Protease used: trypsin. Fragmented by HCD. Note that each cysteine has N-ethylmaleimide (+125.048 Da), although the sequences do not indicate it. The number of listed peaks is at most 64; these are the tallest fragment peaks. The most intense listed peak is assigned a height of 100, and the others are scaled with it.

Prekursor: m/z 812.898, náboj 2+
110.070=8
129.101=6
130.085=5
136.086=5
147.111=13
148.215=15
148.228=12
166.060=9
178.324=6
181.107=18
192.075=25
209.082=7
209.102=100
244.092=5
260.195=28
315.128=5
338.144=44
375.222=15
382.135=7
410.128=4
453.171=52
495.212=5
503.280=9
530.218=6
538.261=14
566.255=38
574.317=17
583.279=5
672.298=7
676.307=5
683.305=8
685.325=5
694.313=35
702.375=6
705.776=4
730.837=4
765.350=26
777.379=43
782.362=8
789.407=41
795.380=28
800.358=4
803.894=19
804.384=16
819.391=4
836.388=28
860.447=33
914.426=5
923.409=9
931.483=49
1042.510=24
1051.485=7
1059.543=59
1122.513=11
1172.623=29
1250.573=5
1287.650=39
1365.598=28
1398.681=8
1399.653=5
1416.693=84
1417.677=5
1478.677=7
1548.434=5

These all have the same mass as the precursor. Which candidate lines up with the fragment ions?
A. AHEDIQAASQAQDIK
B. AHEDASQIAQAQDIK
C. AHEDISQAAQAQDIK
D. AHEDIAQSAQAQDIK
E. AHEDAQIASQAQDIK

Answer: A
Count of matched b and y ions: 28 for A, 20 for B, 22 for C, 24 for D and 24 for E.

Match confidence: high, 99%
Ions assigned:
110.070 H immonium
129.101 y(1)-H2O
130.085 y(1)-NH3
147.111 y(1)
181.107 a(2)
209.102 b(2)
244.092 int. QD
260.195 y(2)
315.128 int. AQD
338.144 b(3)
375.222 y(3)
382.135 int. HED
453.171 b(4)
503.280 y(4)
538.261 a(5)
566.255 b(5)
574.317 y(5)
676.307 b(6)-H2O
683.305 b(13)++
694.313 b(6)
702.375 y(6)
730.837 b(14)-H2O++
765.350 b(7)
777.379 y(14)++
789.407 y(7)
803.894 prec-H2O++
804.384 prec-NH3++
836.388 b(8)
860.447 y(8)
923.409 b(9)
931.483 y(9)
1042.510 y(10)-NH3
1051.485 b(10)
1059.543 y(10)
1122.513 b(11)
1172.623 y(11)
1250.573 b(12)
1287.650 y(12)
1365.598 b(13)
1398.681 y(13)-H2O
1399.653 y(13)-NH3
1416.693 y(13)
1478.677 b(14)